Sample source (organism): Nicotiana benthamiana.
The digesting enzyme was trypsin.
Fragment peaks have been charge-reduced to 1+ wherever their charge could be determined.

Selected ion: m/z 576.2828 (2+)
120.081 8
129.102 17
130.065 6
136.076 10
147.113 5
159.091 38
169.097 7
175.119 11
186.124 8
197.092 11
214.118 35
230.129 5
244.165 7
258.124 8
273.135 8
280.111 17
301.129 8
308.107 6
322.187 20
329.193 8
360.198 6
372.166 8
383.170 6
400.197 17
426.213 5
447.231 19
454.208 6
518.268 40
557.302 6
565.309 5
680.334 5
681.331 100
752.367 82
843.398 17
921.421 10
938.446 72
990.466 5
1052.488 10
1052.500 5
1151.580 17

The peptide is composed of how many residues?
10 residues.

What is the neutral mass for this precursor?
Using (m/z − 1.00728) × 2, the mass is 1150.551 Da.

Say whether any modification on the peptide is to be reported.
No modification to report.

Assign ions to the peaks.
{"y1": 175.12, "y3": 360.20, "y4": 447.23, "y5": 518.27, "y6": 681.33, "y7": 752.37, "y8": 938.45, "y9": 1052.49, "b2": 214.12, "b3": 400.20, "y8-NH3": 921.42, "b2-NH3": 197.09, "b3-NH3": 383.17, "b4-NH3": 454.21, "a2": 186.12, "internal-WA-CO": 230.13, "internal-WA": 258.12, "internal-NW-CO": 273.14, "internal-NW": 301.13, "internal-NWA": 372.17, "imm. Y": 136.08, "imm. W": 159.09}

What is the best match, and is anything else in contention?
VNWAYASGQR
Estimated probability: 99%

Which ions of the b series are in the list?
b2 and b3.

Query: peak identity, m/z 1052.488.
Ion y9 is the peak at m/z 1052.488: the last 9 residues (NWAYASGQR), charge 1+.

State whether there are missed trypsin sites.
No site was missed.